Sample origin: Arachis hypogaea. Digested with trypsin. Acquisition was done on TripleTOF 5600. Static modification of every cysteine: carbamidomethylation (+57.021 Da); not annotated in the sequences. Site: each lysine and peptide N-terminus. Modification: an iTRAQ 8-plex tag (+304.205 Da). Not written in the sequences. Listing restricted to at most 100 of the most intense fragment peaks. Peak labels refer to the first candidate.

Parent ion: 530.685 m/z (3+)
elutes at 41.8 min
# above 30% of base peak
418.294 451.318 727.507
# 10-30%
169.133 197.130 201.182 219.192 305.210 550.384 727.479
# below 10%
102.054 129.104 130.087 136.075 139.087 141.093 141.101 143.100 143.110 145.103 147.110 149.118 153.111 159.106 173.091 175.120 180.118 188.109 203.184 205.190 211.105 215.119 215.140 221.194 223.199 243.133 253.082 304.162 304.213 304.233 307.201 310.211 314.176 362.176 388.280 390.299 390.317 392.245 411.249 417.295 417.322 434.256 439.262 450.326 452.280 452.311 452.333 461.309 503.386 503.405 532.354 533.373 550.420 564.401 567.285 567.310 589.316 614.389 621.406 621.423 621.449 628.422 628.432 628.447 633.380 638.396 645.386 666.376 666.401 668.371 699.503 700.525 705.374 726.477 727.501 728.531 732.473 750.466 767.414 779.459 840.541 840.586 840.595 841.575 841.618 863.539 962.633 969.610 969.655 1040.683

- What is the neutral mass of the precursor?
  By the relation M = (m/z − 1.00728) × 3, M is 1589.033 Da.

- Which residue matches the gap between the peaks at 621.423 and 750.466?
  Here the gap is 129.043, a match for glutamate (E) with its residue mass of 129.043.

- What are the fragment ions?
  451.318 y1+; 550.384 y2+; 621.423 y3+; 750.466 y4+; 863.539 y5+; 962.633 y6+; 418.294 b1+; 628.432 b3+; 727.501 b4+; 840.586 b5+; 390.299 a1+; 503.386 a2+; 699.503 a4+; 310.211 internal IPV; 102.054 immonium E; 305.210 cleaved tag

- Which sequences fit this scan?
  1) LIPVLEAVK	90%
2) IPLLVEAVK	10%

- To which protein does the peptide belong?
  Pterin-binding domain-containing protein (Ahy_A07g037254, A0A445CI71), residues 434 to 442 (other genes whose proteins hold it: 2).